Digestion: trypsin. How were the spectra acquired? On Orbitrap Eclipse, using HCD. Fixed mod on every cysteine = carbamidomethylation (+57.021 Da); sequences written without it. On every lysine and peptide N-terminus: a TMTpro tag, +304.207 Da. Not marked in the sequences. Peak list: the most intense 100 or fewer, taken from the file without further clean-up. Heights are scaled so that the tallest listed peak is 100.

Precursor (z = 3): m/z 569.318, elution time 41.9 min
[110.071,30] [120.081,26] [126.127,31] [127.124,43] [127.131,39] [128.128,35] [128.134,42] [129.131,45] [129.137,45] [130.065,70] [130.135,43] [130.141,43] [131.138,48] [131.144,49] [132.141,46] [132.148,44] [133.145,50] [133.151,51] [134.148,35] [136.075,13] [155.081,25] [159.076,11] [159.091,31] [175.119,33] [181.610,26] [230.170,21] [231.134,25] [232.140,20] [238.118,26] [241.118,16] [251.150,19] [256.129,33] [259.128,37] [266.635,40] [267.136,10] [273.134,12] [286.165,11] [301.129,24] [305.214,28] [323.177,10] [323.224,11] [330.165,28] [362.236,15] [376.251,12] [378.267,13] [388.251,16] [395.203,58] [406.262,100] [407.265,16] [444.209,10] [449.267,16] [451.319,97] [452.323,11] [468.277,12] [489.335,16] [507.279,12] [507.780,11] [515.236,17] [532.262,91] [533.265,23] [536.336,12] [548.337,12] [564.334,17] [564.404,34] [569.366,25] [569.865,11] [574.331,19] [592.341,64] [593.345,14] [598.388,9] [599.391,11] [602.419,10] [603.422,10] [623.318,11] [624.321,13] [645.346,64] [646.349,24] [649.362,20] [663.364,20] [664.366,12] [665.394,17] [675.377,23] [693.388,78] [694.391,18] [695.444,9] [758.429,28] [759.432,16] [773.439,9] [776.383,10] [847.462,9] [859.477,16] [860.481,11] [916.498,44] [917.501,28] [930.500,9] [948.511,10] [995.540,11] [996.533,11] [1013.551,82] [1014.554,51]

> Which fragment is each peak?
175.12 y1+ +R, 232.14 y2+ +G, 395.20 y3+ +Y, 532.26 y4+ +H, 266.64 y4++, 645.35 y5+ +L, 323.18 y5++, 758.43 y6+ +L, 859.48 y7+ +T, 916.50 y8+ +G, 1013.55 y9+ +P, 507.28 y9++, 406.26 b1+ +T, 592.34 b2+ +W, 693.39 b3+ +T, 847.46 b5+ +PG, 948.51 b6+ +T, 515.24 y4-NH3+, 995.54 y9-H2O+, 996.53 y9-NH3+, 574.33 b2-H2O+, 675.38 b3-H2O+, 930.50 b6-H2O+, 378.27 a1+, 665.39 a3+, 155.08 internal PG, 159.08 internal GT, 238.12 internal TPG-H2O, 251.15 internal LH, 256.13 internal TPG, 273.13 internal HY-CO, 301.13 internal HY, 110.07 H immonium, 136.08 Y immonium, 159.09 W immonium, 305.21 tag ion, 126.13 reporter ion, 127.12 reporter ion, 127.13 reporter ion, 128.13 reporter ion, 128.13 reporter ion, 129.13 reporter ion, 129.14 reporter ion, 130.14 reporter ion, 130.14 reporter ion, 131.14 reporter ion, 131.14 reporter ion, 132.14 reporter ion, 132.15 reporter ion, 133.15 reporter ion, 133.15 reporter ion, 134.15 reporter ion, 267.14 y4++ isotope, 407.27 b1+ isotope, 507.78 y9++ isotope, 533.27 y4+ isotope, 593.35 b2+ isotope, 646.35 y5+ isotope, 694.39 b3+ isotope, 759.43 y6+ isotope, 860.48 y7+ isotope, 917.50 y8+ isotope, 1014.55 y9+ isotope

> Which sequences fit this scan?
{"TWTPGTLLHYGR": "very high, 99%"}

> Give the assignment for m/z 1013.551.
That peak, m/z 1013.551, is y9+: the last 9 residues (PGTLLHYGR), charge 1+.